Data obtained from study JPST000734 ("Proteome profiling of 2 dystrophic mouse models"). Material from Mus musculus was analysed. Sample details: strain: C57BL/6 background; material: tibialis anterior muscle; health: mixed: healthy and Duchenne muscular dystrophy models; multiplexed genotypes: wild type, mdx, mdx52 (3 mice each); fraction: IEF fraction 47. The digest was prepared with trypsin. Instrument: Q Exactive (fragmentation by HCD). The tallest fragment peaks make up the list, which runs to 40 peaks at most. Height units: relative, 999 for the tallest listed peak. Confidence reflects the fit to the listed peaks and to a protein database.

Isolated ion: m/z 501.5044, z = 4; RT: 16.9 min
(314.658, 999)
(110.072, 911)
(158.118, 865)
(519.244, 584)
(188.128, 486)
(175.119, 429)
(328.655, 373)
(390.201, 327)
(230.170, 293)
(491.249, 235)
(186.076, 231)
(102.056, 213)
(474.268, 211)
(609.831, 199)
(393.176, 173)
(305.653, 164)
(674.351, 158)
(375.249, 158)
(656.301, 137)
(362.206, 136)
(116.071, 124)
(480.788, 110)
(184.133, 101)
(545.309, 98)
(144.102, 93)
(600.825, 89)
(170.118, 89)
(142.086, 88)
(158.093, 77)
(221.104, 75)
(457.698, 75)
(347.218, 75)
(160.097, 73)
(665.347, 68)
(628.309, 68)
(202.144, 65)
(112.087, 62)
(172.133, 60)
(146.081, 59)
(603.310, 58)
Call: [+229.1629]-C[+57.0215]EHEEEK[+229.1629]EGLER
Conf.: confident, 99%
Precursor error: +2.7 ppm
Share of listed intensity explained: 57%
Bond coverage: 9 of 11
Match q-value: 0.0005
Protein's organism: Mus musculus
Matched peaks: 175.119 is y(1), 474.268 is y(4), 603.310 is y(5), 480.788 is y(6)++, 545.309 is y(7)++, 609.831 is y(8)++, 674.351 is y(9)++, 390.201 is b(1), 519.244 is b(2), 656.301 is b(3), 328.655 is b(3)++, 393.176 is b(4)++, 457.698 is b(5)++, 158.093 is y(1)-NH3, 600.825 is y(8)-H2O++, 665.347 is y(9)-H2O++, 362.206 is a(1), 491.249 is a(2), 628.309 is a(3), 102.056 is immonium E, 110.072 is immonium H, 112.087 is immonium R-NH3, 230.170 is tag ion